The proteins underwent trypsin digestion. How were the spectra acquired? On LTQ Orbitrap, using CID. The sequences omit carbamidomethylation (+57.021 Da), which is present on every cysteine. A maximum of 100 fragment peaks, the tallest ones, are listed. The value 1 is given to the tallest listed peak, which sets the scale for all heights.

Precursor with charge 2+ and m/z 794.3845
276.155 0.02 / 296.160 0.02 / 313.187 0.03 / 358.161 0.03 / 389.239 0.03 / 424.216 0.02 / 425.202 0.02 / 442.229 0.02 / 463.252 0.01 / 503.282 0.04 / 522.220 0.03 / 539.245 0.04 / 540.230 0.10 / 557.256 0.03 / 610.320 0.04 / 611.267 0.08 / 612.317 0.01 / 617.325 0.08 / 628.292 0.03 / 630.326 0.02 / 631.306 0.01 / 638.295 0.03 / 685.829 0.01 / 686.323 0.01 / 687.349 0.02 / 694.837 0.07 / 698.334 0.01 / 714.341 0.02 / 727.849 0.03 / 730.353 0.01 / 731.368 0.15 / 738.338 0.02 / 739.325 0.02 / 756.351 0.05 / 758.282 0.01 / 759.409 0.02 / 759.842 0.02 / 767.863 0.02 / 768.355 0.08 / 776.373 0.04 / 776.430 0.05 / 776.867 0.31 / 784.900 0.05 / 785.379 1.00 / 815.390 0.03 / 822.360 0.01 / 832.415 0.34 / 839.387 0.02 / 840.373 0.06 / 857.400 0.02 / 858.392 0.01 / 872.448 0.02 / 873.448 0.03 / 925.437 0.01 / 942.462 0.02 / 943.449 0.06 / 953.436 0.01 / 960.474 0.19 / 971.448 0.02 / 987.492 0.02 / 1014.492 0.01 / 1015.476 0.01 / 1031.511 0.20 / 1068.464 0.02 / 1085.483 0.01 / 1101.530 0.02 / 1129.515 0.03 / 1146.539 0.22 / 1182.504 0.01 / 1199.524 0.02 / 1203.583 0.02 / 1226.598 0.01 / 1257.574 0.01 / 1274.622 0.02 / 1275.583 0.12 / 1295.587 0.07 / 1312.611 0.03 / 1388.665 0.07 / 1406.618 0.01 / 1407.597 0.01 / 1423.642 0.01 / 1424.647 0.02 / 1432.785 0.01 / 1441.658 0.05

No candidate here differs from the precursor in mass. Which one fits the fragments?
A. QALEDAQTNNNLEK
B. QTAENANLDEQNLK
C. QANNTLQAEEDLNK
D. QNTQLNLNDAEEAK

A, i.e. QALEDAQTNNNLEK.

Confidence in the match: 0.99
Assignments: 276.155 is y2+, 296.160 is b3-NH3+, 313.187 is b3+, 358.161 is LED internal, 389.239 is y3+, 424.216 is b4-H2O+, 425.202 is b4-NH3+, 442.229 is b4+, 503.282 is y4+, 539.245 is b5-H2O+, 540.230 is b5-NH3+, 557.256 is b5+, 611.267 is b6-NH3+, 617.325 is y5+, 628.292 is b6+, 638.295 is y11++, 685.829 is y12-H2O++, 686.323 is y12-NH3++, 694.837 is y12++, 714.341 is y6-NH3+, 730.353 is y13++, 731.368 is y6+, 738.338 is b7-H2O+, 739.325 is b7-NH3+, 756.351 is b7+, 785.379 is precursor-H2O++, 815.390 is y7-NH3+, 832.415 is y7+, 839.387 is b8-H2O+, 840.373 is b8-NH3+, 857.400 is b8+, 942.462 is y8-H2O+, 943.449 is y8-NH3+, 953.436 is b9-H2O+, 960.474 is y8+, 971.448 is b9+, 1014.492 is y9-NH3+, 1031.511 is y9+, 1068.464 is b10-NH3+, 1085.483 is b10+, 1129.515 is y10-NH3+, 1146.539 is y10+, 1182.504 is b11-NH3+, 1199.524 is b11+, 1257.574 is y11-H2O+, 1275.583 is y11+, 1295.587 is b12-NH3+, 1312.611 is b12+, 1388.665 is y12+, 1423.642 is b13-H2O+, 1424.647 is b13-H2O+ M+1, 1441.658 is b13+